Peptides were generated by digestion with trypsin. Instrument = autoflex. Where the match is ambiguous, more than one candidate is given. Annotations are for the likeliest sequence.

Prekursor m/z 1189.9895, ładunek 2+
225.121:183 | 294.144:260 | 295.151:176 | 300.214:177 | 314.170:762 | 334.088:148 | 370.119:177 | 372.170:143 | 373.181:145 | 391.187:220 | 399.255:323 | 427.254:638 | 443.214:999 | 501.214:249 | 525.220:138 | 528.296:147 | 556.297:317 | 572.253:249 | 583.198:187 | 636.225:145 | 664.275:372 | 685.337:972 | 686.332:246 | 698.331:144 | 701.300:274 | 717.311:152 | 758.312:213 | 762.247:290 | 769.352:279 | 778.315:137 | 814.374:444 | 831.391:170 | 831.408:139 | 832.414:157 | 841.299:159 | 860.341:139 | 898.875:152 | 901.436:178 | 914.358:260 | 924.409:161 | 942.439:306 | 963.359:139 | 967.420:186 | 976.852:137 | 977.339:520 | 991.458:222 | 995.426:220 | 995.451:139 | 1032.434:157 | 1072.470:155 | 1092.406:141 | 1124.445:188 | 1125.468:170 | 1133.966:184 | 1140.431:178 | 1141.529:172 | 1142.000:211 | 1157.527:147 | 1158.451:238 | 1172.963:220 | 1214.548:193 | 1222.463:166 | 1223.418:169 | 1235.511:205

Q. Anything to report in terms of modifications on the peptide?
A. Yes, this peptide has phosphorylation on S16 and oxidation on M19.

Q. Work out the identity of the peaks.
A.
294.144,y2
314.170,b3
399.255,a4
427.254,b4
443.214,int. AELE
501.214,int. ELEE
528.296,a5
556.297,b5
664.275,y5-H3PO4
685.337,b6
762.247,y5
778.315,y6-H3PO4
814.374,b7
942.439,b8
976.852,y16(2+)
977.339,y7
1124.445,y19-H2O(2+)
1157.527,b10
1214.548,b11

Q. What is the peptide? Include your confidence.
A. IAELEEEQSQGSTTNS[+79.9663]DWM[+15.9949]K - confident, 99%

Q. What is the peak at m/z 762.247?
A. Ion: y5. m/z: 762.247. Corresponds to the last 5 residues (SDWMK), charge 1+.

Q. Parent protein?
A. Microtubule-associated protein 1B (MAP1B, P46821), residues 328 to 347.

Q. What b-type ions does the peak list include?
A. b3, b4, b5, b6, b7, b8, b10 and b11.

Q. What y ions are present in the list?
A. y2, y5, y7 and y16.